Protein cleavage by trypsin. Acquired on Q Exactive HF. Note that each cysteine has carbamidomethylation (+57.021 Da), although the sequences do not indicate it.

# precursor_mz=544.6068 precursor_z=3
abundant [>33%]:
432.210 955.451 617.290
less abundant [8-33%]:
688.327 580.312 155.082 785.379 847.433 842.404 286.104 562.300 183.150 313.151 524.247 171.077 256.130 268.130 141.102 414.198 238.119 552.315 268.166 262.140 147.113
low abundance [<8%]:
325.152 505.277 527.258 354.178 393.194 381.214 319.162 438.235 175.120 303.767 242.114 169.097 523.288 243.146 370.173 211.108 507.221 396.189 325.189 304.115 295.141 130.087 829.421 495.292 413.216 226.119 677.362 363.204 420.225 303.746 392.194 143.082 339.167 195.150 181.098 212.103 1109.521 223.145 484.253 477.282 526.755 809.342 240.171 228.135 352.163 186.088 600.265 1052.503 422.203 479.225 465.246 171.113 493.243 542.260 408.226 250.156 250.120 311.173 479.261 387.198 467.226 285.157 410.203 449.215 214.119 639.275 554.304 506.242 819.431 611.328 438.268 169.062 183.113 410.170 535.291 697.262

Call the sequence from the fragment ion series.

Neutral mass 1630.799 Da (precursor m/z 544.6068, 3+).

With water plus a proton (19.018) as the starting point, the y ladder from the C-terminus reads:
y1 147.113: +128.095 = K
y2 262.140: +115.027 = D
y3 319.162: +57.022 = G
y4 432.210: +113.048 = P(+15.99)
y6 617.290: +185.080 = a gap, perhaps A + N, or G + Q
y7 688.327: +71.037 = A
y8 785.379: +97.052 = P
y9 842.404: +57.025 = G
y10 955.451: +113.047 = P(+15.99)
y11 1052.503: +97.052 = P
y12 1109.521: +57.018 = G
MH+ - last y ion: 522.28 = a stretch that the mass alone does not identify

From the N-terminus, the b series, with one proton (1.007) as its origin:
b2 155.082: +154.075 = a gap, perhaps G + P
b3 256.130: +101.048 = T
b4 313.151: +57.021 = G
b5 410.203: +97.052 = P
b6 523.288: +113.085 = L/I
b7 580.312: +57.024 = G
b8 677.362: +97.050 = P
b ion 847.433: +170.071 = a stretch that the mass alone does not identify

Reading, N- to C-terminus: [gap 154.075]TGPLGPP(ox)GPA[gap 185.080]P(ox)GDK (unresolved stretches are given as masses). I and L are not distinguished.

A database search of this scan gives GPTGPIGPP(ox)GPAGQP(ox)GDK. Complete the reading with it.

Gap 154.075 -> GP (154.074)
Gap 185.080 -> GQ (185.080)
The peptide's calculated mass is 1630.795 Da.

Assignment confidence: probable, 90%
Explained peaks: 432.210 is y4 | 955.451 is y10 | 617.290 is y6 | 688.327 is y7 | 580.312 is b7 | 155.082 is b2 | 785.379 is y8 | 847.433 is b10 | 842.404 is y9 | 286.104 is int. P(ox)GD | 562.300 is b7-H2O | 313.151 is b4 | 524.247 is int. P(ox)GPAGQ | 171.077 is int. P(ox)G | 256.130 is b3 | 268.130 is int. GPP(ox) | 141.102 is int. PA-CO | 414.198 is y4-H2O | 238.119 is b3-H2O | 552.315 is a7 | 268.166 is int. GPI | 262.140 is y2 | 147.113 is y1 | 325.152 is int. GPP(ox)G | 505.277 is b6-H2O | 354.178 is int. PAGQ | 393.194 is y8++ | 381.214 is int. IGPP(ox) | 319.162 is y3 | 242.114 is int. QP(ox) | 169.097 is int. PA | 523.288 is b6 | 370.173 is int. AGQP(ox) | 211.108 is int. PP(ox) | 396.189 is int. P(ox)GPAG | 325.189 is int. GPIG | 295.141 is b4-H2O | 130.087 is y1-NH3 | 829.421 is b10-H2O | 495.292 is a6 | 226.119 is int. GPA | 677.362 is b8 | 392.194 is b5-H2O | 143.082 is int. P(ox)G-CO | 339.167 is int. P(ox)GPA | 1109.521 is y12 | 526.755 is y11++ | 228.135 is a3 | 186.088 is int. GQ | 600.265 is y6-NH3 | 1052.503 is y11 | 171.113 is int. IG | 493.243 is int. PP(ox)GPAG | 542.260 is y5-H2O | 467.226 is int. PAGQP(ox) | 285.157 is a4 | 410.203 is b5 | 214.119 is int. QP(ox)-CO | 183.113 is int. PP(ox)-CO | 535.291 is int. PIGPP(ox)G